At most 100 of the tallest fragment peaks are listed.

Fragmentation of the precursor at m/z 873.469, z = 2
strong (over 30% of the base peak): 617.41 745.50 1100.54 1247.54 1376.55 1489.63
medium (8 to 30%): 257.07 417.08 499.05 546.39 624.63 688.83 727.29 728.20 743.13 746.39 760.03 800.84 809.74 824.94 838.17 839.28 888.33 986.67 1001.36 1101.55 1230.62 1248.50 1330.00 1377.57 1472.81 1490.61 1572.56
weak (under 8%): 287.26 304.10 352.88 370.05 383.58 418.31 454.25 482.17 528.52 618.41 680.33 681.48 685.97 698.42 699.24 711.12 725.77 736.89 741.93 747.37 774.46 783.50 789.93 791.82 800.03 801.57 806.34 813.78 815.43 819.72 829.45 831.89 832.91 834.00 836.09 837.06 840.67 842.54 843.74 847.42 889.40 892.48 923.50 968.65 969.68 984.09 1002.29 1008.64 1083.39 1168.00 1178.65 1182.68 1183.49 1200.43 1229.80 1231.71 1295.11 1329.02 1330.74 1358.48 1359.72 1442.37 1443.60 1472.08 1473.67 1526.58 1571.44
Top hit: [+57.0215]-AQLEFNQIKAEIER 70%
Precursor neutral mass: 1744.923 Da
Fragment assignments: 257.07 b2, 304.10 y2, 370.05 b3, 417.08 y3, 482.17 b4-NH3, 499.05 b4, 546.39 y4, 617.41 y5, 618.41 y5 isotope, 624.63 y10++, 688.83 y11++, 727.29 y6-H2O, 728.20 y6-NH3, 743.13 b6-NH3, 745.50 y6 or y12++, 760.03 b6, 809.74 y13++, 888.33 b7, 889.40 b7 isotope, 986.67 y8, 1001.36 b8, 1002.29 b8 isotope, 1083.39 y9-NH3, 1100.54 y9, 1101.55 y9 isotope, 1182.68 b10-H2O, 1200.43 b10, 1230.62 y10-NH3, 1231.71 y10-NH3 isotope, 1247.54 y10, 1248.50 y10 isotope, 1376.55 y11, 1377.57 y11 isotope, 1472.81 y12-NH3, 1473.67 y12-NH3 isotope, 1489.63 y12, 1490.61 y12 isotope

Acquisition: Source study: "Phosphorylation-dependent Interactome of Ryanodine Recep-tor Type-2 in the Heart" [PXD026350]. In terms of species, the sample is from Mus musculus. Sample conditions: material: heart ventricle lysate. Proteins were proteolysed with trypsin. Note that the data were acquired on LTQ Orbitrap Discovery with CID fragmentation. Fragments were measured at unit resolution, so match them within 0.5 m/z.